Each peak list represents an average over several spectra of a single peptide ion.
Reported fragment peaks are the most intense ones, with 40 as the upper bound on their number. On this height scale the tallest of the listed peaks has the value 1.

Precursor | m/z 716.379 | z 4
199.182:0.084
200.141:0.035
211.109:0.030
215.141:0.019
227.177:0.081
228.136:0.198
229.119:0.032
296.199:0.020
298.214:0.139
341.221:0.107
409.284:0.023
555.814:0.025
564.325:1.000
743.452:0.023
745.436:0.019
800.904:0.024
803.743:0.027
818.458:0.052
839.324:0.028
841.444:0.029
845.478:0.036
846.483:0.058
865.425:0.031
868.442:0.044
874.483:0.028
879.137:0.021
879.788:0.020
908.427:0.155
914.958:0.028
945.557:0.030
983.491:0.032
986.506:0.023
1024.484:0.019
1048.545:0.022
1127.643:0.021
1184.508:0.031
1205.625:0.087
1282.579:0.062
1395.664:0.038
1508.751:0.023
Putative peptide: LNLLVTDKHVEGWDDPRMPTISGLR 90%
Explained intensity: 69% | Bond coverage: 10 of 24 | Protein match: Glutamine--tRNA ligase (glnS, P00962) | Protein positions: 274-298 | Protein's organism: Escherichia coli | Order taken from the database: L1-N2, V5-K8, G12-D15, P16-R17, P19-R25
Fragment assignments: 199.182 int(LL-CO) | 200.141 a2 | 211.109 b2-NH3 | 215.141 int(TI) | 227.177 int(LL) | 228.136 b2 | 229.119 int(VE) | 341.221 b3 | 555.814 y10-NH3^2+ | 564.325 y10^2+ | 743.452 y7 | 800.904 y14^2+ | 803.743 y21^3+ | 841.444 y22^3+ | 865.425 y15^2+ | 868.442 b15^2+ | 874.483 y8 | 879.137 y23^3+ | 914.958 y16^2+ | 983.491 y17^2+ | 986.506 b17-NH3^2+ | 1127.643 y10

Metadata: The biological material was derived from Escherichia coli. These are HCD spectra.